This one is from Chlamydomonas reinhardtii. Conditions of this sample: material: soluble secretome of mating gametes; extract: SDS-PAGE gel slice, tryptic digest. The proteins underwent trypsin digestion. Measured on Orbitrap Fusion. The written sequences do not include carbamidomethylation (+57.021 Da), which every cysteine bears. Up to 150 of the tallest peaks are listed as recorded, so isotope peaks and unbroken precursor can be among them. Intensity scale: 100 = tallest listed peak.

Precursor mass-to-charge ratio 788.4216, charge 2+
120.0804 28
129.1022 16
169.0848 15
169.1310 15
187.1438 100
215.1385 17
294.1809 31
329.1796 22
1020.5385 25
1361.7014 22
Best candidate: TLGGLNNEELAAVFK
Match probability: 90%
Modified residues: none
Formula: C70H114N18O23
Monoisotopic mass: 1574.8304 Da
Bonds covered: 4 of 14
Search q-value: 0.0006
Measured neutral mass: 1574.829 Da
Residues the ladder does not order: T1-L2, L5-N6, N7-V13, F14-K15
Labelled peaks:
187.1438	a2
294.1809	y2
120.0804	immonium F
1020.5385	y9
329.1796	b4
1361.7014	y13
215.1385	b2
129.1022	y1-H2O